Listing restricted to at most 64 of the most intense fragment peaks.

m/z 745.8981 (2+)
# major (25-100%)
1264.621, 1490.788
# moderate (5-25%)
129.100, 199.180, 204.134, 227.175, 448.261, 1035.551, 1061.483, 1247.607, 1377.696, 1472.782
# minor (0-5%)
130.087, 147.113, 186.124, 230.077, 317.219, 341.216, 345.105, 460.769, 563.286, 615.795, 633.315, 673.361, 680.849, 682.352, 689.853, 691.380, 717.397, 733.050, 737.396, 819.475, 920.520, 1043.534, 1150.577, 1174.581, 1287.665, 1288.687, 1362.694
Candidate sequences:
#1 LINDDTKKDMLGK, 0.99
Modified residues: none | Molecular formula: C63H111N17O22S | Calculated mass: 1489.7810 Da | Precursor error: +0.4 ppm | Backbone bonds with an ion: 12 of 12 | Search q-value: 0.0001 | Residues whose order the peaks leave open: none
Peak assignments:
147.11 y1
204.13 y2
317.22 y3
448.26 y4
563.29 y5
691.38 y6
819.48 y7
920.52 y8
460.77 y8++
1035.55 y9
1150.58 y10
1264.62 y11
1377.70 y12
227.18 b2
341.22 b3
1043.53 b9
1174.58 b10
1287.67 b11
130.09 y1-NH3
186.12 y2-H2O
673.36 y6-H2O
1247.61 y11-NH3
680.85 y12-NH3++
199.18 a2
737.40 p-NH3++
1490.79 p
230.08 int. ND
345.11 int. NDD

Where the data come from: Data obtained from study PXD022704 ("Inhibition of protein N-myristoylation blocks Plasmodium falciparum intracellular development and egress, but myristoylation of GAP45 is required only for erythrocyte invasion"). Sample source (organism): Plasmodium falciparum 3D7. Sample conditions: strain: 3D7; material: schizont-stage parasites (saponin-lysed infected erythrocytes); treatment: vehicle (DMSO); time: 11 hours labelling, 34 to 45 hours post-invasion; medium: RPMI 1640 with Albumax II; extract: YnMyr-labelled proteins, neutravidin enriched. The digestion used trypsin. Instrument used: Q Exactive.